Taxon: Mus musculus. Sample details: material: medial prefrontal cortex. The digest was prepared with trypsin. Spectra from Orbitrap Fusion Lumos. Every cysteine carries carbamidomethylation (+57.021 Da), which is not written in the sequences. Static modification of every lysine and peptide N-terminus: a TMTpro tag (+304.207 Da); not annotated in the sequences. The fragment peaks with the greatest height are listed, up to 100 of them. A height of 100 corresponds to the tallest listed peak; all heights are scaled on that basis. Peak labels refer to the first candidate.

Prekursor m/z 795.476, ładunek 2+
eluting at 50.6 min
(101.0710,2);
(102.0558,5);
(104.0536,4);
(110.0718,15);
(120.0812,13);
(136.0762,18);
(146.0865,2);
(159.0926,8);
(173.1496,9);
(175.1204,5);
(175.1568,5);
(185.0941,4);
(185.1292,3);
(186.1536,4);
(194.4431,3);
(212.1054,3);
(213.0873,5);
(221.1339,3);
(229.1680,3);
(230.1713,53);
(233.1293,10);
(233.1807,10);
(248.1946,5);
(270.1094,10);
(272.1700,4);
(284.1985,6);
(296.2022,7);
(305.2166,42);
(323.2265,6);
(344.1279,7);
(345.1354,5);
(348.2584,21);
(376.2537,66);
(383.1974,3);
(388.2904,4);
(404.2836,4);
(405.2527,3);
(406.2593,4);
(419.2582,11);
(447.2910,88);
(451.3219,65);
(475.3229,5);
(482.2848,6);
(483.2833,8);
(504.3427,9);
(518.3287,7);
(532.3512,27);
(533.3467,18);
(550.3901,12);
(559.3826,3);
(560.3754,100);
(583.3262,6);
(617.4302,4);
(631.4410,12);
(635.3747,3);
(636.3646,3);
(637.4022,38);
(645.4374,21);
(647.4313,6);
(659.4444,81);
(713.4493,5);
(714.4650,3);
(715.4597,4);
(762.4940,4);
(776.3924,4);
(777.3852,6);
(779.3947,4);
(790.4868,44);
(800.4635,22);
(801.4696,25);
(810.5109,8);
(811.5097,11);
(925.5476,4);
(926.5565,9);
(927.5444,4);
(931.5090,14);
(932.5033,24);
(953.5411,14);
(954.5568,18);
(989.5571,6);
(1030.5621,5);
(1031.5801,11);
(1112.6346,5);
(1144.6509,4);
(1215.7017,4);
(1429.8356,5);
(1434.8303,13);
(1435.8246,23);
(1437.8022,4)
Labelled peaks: y1 451.32, y2 637.40, y3 800.46, y4 931.51, b1 376.25, b2 447.29, b3 560.38, b4 659.44, b5 790.49, b6 953.54, a1 348.26, a5 762.49, int. AL 185.13, int. ALV 284.20, imm(M) 104.05, imm(Y) 136.08, imm(W) 159.09, tag ion 305.22
Candidates, best first: {"AALVMYWK": "99%"}
Calculated monoisotopic mass: 1588.9297 Da | Explained intensity: 52% | Bond coverage: 7 of 7 | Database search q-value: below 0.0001